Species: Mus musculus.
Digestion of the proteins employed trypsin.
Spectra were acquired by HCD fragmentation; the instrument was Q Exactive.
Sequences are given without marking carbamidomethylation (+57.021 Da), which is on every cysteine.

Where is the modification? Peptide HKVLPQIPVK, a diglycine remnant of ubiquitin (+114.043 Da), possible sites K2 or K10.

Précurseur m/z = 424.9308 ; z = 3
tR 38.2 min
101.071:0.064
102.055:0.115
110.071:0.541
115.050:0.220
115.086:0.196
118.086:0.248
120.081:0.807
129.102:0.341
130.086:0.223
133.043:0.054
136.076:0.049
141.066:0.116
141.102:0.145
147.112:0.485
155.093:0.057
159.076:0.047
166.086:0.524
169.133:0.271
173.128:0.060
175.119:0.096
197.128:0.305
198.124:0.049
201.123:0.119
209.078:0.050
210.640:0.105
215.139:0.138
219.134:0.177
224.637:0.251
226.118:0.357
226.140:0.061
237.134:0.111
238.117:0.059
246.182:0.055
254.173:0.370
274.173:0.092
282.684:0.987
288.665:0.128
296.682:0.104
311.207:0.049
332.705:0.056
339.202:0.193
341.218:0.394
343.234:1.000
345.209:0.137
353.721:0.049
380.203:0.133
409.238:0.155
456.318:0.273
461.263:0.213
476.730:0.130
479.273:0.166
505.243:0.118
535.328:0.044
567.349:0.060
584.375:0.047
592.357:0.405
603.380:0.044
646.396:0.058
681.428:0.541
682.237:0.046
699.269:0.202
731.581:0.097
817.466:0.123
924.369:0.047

Answer: K2 (HK[GG]VLPQIPVK). y1 at 147.112, y3 at 343.234 and y6 at 681.428 can be explained by K2 but not by K10.

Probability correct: 99%
Peak assignments: y3 = 343.234; y6 = 681.428; imm H = 110.071; y1 = 147.112; b4 = 592.357; y6²⁺ = 341.218; y1-H2O = 129.102; y4 = 456.318; y1-NH3 = 130.086; b3-H2O = 461.263; internal-LPQ = 339.202; b3 = 479.273; b6²⁺ = 409.238; b5²⁺ = 345.209; b2 = 380.203; b6 = 817.466; b4²⁺ = 296.682; imm Q = 101.071; y5-NH3 = 567.349; y6-NH3²⁺ = 332.705; y2 = 246.182; y5 = 584.375; internal-PQIPV = 535.328